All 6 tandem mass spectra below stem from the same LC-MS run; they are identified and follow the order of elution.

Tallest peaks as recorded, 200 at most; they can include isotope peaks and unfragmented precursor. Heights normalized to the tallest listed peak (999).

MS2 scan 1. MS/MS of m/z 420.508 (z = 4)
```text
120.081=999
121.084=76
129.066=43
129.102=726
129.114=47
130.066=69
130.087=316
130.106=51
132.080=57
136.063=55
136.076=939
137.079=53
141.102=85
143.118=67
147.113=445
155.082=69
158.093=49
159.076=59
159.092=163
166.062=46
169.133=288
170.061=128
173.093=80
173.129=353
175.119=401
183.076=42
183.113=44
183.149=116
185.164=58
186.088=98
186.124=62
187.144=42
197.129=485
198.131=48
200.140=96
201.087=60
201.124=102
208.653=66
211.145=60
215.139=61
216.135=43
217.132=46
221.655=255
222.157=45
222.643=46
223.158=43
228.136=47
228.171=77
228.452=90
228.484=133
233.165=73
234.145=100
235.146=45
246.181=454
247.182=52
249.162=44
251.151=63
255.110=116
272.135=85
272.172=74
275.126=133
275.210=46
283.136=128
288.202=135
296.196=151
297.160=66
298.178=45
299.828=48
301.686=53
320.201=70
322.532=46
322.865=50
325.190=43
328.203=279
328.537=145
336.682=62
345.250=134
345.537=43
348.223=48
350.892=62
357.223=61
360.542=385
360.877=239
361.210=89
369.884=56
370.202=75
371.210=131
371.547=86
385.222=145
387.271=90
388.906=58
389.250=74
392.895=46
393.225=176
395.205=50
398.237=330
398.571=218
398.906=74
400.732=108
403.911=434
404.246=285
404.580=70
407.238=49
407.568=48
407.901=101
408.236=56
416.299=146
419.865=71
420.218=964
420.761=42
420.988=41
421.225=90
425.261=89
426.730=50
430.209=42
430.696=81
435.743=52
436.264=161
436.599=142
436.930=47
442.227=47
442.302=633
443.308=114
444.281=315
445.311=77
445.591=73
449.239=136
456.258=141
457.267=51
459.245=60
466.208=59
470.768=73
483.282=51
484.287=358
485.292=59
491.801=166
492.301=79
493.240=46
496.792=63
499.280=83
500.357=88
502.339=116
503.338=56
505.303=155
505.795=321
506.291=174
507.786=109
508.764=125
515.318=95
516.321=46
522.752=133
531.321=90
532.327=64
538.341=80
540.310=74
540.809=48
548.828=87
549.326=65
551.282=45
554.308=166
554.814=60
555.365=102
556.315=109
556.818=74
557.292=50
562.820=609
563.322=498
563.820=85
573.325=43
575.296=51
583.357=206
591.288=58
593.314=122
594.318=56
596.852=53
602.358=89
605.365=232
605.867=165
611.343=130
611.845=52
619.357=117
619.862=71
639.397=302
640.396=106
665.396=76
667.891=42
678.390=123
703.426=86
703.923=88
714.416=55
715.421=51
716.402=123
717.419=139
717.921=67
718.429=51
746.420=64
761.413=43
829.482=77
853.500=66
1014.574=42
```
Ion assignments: 120.081 immonium F; 121.084 immonium F isotope; 129.102 y1-18; 129.114 immonium R; 130.087 y1-17; 147.113 y1; 173.129 y3^2+; 221.655 y4^2+; 222.157 y4^2+ isotope; 228.171 y2-18; 246.181 y2; 247.182 y2 isotope; 255.110 b2-17; 272.135 b2; 296.196 internal PVV; 336.682 b5^2+; 345.250 y3; 400.732 b6^2+; 442.302 y4; 443.308 y4 isotope; 445.591 b11^3+; 496.792 b8-18^2+; 505.795 b8^2+; 554.308 b9-17^2+; 554.814 b9-17^2+ isotope; 562.820 b9^2+; 563.322 b9^2+ isotope; 563.820 b9^2+ 2nd isotope; 619.357 b10^2+; 619.862 b10^2+ isotope; 667.891 b11^2+; 717.419 b12^2+; 717.921 b12^2+ isotope; 718.429 b12^2+ 2nd isotope
Assignment: DRPFRKPINLPVVK (99%)
PTMs: none | Molecular formula: C78H131N23O18 | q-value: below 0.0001 | Protein match: U11/U12 small nuclear ribonucleoprotein 35 kDa protein (SNRNP35, Q16560) | Organism: Homo sapiens | Observed mass: 1678.003 Da

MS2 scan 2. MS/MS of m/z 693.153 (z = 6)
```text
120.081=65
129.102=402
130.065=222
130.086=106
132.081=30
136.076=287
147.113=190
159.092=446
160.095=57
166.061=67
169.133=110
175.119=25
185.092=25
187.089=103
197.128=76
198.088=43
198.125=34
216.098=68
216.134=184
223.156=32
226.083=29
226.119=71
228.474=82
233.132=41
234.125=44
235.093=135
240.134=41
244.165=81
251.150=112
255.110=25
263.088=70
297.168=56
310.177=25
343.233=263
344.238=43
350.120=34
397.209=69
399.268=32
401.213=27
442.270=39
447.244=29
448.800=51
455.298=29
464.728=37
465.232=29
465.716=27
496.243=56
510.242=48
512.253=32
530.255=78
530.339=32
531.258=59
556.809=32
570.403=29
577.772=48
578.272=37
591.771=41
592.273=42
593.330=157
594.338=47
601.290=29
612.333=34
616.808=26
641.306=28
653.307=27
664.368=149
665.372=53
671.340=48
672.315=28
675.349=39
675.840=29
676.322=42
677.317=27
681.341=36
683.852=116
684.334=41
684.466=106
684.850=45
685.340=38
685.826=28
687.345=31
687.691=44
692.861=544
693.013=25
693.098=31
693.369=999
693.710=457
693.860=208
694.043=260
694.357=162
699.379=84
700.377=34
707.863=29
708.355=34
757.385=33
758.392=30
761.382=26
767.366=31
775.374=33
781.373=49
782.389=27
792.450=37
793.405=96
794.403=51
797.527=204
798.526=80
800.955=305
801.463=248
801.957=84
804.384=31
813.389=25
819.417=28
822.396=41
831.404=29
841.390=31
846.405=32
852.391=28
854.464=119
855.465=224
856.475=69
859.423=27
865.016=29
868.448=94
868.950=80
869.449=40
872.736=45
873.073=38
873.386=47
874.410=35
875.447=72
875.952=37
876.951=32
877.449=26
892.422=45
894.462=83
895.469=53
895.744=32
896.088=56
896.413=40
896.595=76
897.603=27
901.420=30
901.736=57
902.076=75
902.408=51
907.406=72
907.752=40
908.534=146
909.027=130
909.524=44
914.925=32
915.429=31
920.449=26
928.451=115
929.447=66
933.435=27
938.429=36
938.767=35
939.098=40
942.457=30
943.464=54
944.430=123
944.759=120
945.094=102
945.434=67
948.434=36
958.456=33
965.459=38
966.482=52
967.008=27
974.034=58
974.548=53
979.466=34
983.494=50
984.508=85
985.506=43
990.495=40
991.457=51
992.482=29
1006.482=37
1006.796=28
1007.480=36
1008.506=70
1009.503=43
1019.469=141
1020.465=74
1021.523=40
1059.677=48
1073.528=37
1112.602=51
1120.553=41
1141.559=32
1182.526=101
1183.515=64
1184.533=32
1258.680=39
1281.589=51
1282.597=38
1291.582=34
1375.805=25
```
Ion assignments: 129.102 y1-18; 130.086 y1-17; 136.076 immonium Y; 147.113 y1; 159.092 immonium W; 160.095 immonium W isotope; 223.156 a2; 251.150 b2; 297.168 y5^2+; 310.177 y2; 397.209 y3; 496.243 y9-17^2+; 593.330 y5; 594.338 y5 isotope; 616.808 b11^2+; 653.307 b17^3+; 664.368 y6; 665.372 y6 isotope; 676.322 b12-18^2+; 793.405 y7; 794.403 y7 isotope; 872.736 b23^3+; 873.073 b23^3+ isotope; 875.447 b8-17; 894.462 y8; 895.469 y8 isotope; 901.736 b24^3+; 902.076 b24^3+ isotope; 902.408 b24^3+ 2nd isotope; 914.925 b16^2+; 915.429 b16^2+ isotope; 944.430 b25^3+; 944.759 b25^3+ isotope; 945.094 b25^3+ 2nd isotope; 945.434 b25^3+ 3rd isotope; 990.495 y9-18; 991.457 y17^2+; 1008.506 y9; 1009.503 y9 isotope; 1184.533 b21-18^2+; 1291.582 y22-17^2+
Assignment: IHGDKNVQNPEHGESWESQGRTESQWENTEAPVSYK (90%)
PTMs: none | Molecular formula: C177H261N53O64 | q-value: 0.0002 | Protein match: Zinc finger protein with KRAB and SCAN domains 4 (ZKSCAN4, Q969J2) | Organism: Homo sapiens | Observed mass: 4152.874 Da
Likely interfering peptide: MMSKPQTSGAYVLNKVPVK, 3+, precursor 693.38. Ions: 263.088 b2; 343.233 y3; 350.120 b3; 797.527 y7; 896.595 y8; 948.434 b9; 1019.469 b10; 1182.526 b11

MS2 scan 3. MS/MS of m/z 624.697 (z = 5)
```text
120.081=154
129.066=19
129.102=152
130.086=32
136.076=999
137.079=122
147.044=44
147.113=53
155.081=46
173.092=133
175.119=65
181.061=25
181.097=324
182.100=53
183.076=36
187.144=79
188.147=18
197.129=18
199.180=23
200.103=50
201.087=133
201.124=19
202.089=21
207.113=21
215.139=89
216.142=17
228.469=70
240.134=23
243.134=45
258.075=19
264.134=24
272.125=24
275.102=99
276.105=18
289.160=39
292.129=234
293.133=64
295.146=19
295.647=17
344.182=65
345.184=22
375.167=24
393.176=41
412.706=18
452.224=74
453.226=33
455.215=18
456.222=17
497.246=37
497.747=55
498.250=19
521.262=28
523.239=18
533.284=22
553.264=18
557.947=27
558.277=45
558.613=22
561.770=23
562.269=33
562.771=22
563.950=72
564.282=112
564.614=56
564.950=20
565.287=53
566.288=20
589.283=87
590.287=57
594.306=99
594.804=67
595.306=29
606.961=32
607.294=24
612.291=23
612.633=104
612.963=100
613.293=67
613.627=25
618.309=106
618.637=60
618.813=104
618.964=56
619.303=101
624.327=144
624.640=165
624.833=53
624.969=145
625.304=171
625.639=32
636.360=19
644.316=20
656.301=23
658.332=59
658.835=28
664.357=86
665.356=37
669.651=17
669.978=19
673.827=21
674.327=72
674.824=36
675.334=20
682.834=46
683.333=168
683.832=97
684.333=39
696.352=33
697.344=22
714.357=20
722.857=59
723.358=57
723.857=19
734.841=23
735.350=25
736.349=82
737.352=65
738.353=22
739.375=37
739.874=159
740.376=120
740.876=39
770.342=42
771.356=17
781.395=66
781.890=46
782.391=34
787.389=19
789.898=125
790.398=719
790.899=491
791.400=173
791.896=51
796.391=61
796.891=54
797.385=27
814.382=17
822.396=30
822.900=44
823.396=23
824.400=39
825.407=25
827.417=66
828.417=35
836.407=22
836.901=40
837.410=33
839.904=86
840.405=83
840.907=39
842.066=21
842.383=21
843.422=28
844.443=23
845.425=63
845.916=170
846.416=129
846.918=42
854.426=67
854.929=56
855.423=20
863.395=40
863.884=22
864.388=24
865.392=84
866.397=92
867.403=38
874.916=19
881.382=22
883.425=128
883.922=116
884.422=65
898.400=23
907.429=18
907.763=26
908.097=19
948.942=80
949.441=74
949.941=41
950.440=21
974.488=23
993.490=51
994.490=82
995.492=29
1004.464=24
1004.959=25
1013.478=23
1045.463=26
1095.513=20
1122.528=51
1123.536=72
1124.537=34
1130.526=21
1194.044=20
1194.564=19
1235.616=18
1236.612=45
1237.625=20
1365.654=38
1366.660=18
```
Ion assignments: 120.081 immonium F; 136.076 immonium Y; 137.079 immonium Y isotope; 173.092 a2; 175.119 y1; 183.076 b2-18; 201.087 b2; 202.089 b2 isotope; 272.125 b3; 533.284 internal PVHQA; 589.283 y15^3+; 594.306 y10^2+; 594.804 y10^2+ isotope; 595.306 y10^2+ 2nd isotope; 612.291 b11^2+; 619.303 y5; 658.332 y11^2+; 658.835 y11^2+ isotope; 722.857 y12^2+; 723.358 y12^2+ isotope; 723.857 y12^2+ 2nd isotope; 787.389 y7; 796.391 y13^2+; 796.891 y13^2+ isotope; 797.385 y13^2+ 2nd isotope; 839.904 y14^2+; 840.405 y14^2+ isotope; 840.907 y14^2+ 2nd isotope; 842.066 y21^3+; 843.422 b8-18; 874.916 y15-17^2+; 883.425 y15^2+; 883.922 y15^2+ isotope; 884.422 y15^2+ 2nd isotope; 907.429 y23^3+; 907.763 y23^3+ isotope; 908.097 y23^3+ 2nd isotope; 948.942 y16^2+; 949.441 y16^2+ isotope; 949.941 y16^2+ 2nd isotope; 950.440 y16^2+ 3rd isotope; 1004.464 y17-17^2+; 1004.959 y17-17^2+ isotope; 1095.513 b10; 1194.044 y20^2+
Assignment: AEAQPVHQAYQMSSFEQPFRAPYHGSR (90%)
PTMs: none | Molecular formula: C138H199N41O41S | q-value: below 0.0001 | Protein match: Zinc finger protein 148 (ZNF148, Q9UQR1) | Organism: Homo sapiens | Observed mass: 3118.449 Da
Likely interfering peptide: YQTLELEKEFHYNR, 3+, precursor 623.98. Ions: 289.160 y2; 292.129 b2; 393.176 b3; 452.224 y3; 736.349 y5; 865.392 y6; 993.490 y7; 1122.528 y8; 1235.616 y9

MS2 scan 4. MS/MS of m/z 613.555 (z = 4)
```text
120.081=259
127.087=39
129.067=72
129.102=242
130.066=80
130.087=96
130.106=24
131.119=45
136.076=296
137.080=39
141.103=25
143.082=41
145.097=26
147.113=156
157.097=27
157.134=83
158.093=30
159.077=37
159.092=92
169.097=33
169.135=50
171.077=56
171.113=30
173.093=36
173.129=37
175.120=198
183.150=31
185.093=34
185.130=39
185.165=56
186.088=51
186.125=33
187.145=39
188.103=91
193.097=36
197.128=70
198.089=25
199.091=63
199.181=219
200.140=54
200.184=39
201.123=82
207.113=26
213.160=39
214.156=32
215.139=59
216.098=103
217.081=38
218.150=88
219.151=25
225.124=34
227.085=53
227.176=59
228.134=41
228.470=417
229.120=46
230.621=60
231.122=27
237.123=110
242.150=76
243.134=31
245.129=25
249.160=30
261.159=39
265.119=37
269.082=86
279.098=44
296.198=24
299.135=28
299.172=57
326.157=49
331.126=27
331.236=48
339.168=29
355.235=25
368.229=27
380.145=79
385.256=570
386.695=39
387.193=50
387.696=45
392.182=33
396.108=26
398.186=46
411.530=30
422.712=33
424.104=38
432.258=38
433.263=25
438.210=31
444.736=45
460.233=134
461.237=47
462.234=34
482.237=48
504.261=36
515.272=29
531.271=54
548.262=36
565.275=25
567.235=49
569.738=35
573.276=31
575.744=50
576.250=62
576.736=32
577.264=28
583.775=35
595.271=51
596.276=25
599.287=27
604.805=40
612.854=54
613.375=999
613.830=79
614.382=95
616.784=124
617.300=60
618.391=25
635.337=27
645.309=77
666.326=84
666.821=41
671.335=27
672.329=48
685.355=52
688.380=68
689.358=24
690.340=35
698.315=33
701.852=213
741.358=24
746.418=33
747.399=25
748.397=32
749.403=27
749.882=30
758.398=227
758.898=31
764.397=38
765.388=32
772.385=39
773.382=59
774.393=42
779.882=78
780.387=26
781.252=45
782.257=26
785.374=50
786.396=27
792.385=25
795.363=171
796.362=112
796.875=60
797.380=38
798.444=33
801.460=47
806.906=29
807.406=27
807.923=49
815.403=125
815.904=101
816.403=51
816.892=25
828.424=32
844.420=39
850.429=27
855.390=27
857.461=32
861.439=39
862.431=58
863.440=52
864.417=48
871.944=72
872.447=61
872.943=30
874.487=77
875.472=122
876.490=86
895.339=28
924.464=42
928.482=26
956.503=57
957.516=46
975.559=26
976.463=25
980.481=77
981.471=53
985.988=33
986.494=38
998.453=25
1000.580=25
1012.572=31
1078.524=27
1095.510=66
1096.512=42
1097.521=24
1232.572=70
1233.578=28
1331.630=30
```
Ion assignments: 136.076 immonium Y; 137.080 immonium Y isotope; 158.093 y1-17; 175.120 y1; 188.103 a2; 198.089 b2-18; 216.098 b2; 299.135 b3-18; 299.172 internal IAN; 380.145 internal TYD; 392.182 internal YDL; 398.186 y7^2+; 411.530 y11^3+; 438.210 internal HDGK; 462.234 y8^2+; 482.237 y4; 548.262 y10^2+; 616.784 y11^2+; 666.326 y12^2+; 698.315 y6; 779.882 y14^2+; 780.387 y14^2+ isotope; 795.363 y7; 796.362 y7 isotope; 815.403 y15^2+; 815.904 y15^2+ isotope; 816.403 y15^2+ 2nd isotope; 828.424 b15^2+; 871.944 y16^2+; 872.447 y16^2+ isotope; 872.943 y16^2+ 2nd isotope; 928.482 y17^2+; 976.463 b18-17^2+; 980.481 y9; 985.988 y18^2+; 986.494 y18^2+ isotope; 1095.510 y10; 1096.512 y10 isotope; 1097.521 y10 2nd isotope; 1232.572 y11; 1233.578 y11 isotope; 1331.630 y12
Assignment: NTTYDLIANIVHDGKPSEGSYR isolated at M+1 (90%)
PTMs: none | Molecular formula: C106H164N30O37 | Observed mass: 2450.191 Da (M+1 peak)

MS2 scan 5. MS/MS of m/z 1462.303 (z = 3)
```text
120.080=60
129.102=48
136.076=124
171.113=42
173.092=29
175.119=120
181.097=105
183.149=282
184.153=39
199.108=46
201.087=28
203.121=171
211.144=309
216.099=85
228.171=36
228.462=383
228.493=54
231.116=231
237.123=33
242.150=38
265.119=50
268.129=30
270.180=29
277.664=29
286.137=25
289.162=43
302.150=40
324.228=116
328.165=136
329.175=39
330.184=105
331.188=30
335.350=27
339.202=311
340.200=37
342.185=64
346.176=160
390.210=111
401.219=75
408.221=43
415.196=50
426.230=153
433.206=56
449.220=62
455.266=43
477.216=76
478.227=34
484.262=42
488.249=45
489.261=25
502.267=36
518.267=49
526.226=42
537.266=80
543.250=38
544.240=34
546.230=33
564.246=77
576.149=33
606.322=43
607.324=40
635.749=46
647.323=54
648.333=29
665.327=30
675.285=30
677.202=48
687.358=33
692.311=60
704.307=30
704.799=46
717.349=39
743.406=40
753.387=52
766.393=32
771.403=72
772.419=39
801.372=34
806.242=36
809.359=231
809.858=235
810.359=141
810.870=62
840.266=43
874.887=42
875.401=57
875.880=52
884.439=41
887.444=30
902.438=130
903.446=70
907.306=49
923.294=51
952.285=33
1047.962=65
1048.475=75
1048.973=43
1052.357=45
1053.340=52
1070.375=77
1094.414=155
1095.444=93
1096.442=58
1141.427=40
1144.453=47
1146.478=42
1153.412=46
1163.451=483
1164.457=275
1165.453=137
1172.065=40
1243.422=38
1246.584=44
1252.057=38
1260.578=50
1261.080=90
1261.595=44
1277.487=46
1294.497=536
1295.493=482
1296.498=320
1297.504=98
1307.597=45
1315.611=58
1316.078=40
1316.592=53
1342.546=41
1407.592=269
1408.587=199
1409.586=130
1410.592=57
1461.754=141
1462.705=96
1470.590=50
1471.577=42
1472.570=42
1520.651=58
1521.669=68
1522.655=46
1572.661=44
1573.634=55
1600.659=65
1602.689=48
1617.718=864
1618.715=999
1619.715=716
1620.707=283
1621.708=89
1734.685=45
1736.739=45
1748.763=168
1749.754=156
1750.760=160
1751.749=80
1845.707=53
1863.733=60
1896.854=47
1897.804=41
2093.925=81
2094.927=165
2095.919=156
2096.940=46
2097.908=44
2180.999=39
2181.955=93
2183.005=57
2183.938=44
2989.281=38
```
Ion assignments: 120.080 immonium F; 136.076 immonium Y; 175.119 y1; 203.121 a2; 231.116 b2; 289.162 y2; 330.184 b3; 331.188 b3 isotope; 390.210 y3; 401.219 b4; 484.262 b5-18; 502.267 b5; 518.267 y4; 647.323 b6-18; 665.327 b6; 766.393 b7; 801.372 y14-18^2+; 875.880 y15^2+; 1095.444 b10-17; 1096.442 b10-17 isotope; 1252.057 y22-18^2+; 1261.080 y22^2+; 1521.669 y26^2+; 1573.634 b15; 1602.689 y14-17; 1897.804 y16; 2183.005 y19
Assignment: MVVATYTCDQCGAETYQPIQSPTFMPLIMCPSQECQTNR (90%)
PTMs: none | Molecular formula: C185H290N48O61S7 | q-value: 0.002 | Protein match: DNA replication licensing factor MCM7 (MCM7, P33993) | Organism: Homo sapiens | Observed mass: 4383.887 Da

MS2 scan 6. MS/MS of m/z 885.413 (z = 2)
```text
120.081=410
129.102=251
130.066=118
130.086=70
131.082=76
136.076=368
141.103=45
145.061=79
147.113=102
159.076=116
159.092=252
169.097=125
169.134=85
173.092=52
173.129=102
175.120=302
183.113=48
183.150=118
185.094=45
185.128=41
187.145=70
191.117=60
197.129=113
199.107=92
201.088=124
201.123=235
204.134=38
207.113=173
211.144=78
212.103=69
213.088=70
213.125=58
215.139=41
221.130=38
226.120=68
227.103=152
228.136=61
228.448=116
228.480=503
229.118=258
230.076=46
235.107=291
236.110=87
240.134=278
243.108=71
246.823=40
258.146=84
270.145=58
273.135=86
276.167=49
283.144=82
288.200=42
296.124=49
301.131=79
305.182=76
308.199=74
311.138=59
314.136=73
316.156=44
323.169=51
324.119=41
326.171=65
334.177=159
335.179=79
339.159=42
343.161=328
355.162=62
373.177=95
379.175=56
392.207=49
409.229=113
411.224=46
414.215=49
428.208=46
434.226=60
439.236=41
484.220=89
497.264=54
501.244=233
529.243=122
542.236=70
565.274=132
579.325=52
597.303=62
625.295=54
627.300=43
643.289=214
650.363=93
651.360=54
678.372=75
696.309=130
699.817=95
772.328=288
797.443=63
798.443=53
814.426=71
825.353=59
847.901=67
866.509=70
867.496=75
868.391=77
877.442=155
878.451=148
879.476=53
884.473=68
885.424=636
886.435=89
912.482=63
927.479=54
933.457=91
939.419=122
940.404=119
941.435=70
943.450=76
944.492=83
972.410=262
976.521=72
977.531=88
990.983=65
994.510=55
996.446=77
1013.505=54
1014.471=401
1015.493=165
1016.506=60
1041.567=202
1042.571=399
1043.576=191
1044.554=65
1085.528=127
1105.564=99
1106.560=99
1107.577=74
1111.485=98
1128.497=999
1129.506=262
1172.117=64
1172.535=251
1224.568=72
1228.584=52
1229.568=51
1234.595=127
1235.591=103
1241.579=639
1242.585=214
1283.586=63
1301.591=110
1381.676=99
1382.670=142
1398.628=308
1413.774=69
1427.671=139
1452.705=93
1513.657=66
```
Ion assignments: 136.076 immonium Y; 159.092 immonium W; 175.120 y1; 201.123 a2; 229.118 b2; 276.167 y2; 343.161 b3; 379.175 y3; 414.215 internal NWL; 501.244 a4; 529.243 b4; 542.236 y4; 625.295 b5-17; 643.289 y5; 772.328 y6; 868.391 b7-17; 996.446 y8-18; 1014.471 y8; 1111.485 y9-17; 1128.497 y9; 1129.506 y9 isotope; 1224.568 y10-17; 1228.584 b10; 1241.579 y10; 1242.585 y10 isotope; 1427.671 y11
Assignment: LDNWLNELETYCTR (99%)
PTMs: none | Molecular formula: C77H116N20O26S | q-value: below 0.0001 | Protein match: Ras-related protein Rab-18 (RAB18, Q9NP72) | Organism: Homo sapiens | Observed mass: 1768.811 Da
Likely interfering peptide: GSLDPESIFEMMETGK, 2+, precursor 885.90. Ions: 145.061 b2; 147.113 y1; 204.134 y2; 258.146 b3; 305.182 y3; 434.226 y4; 696.309 y6; 825.353 y7; 972.410 y8; 1172.535 y10; 1398.628 y12; 1513.657 y13

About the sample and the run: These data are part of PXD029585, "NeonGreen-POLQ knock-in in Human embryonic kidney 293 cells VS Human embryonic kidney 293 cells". The sample was sourced from Homo sapiens. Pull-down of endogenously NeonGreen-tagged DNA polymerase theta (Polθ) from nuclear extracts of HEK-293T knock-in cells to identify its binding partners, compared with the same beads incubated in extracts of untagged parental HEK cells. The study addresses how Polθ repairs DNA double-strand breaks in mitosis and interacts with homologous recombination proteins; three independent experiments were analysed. Recorded for this sample: strain: HEK-293T; material: nuclear extract; extract: mNeonGreen-Trap immunoprecipitation. The digesting enzyme was trypsin. Spectra were recorded on Orbitrap Exploris 480 using HCD fragmentation.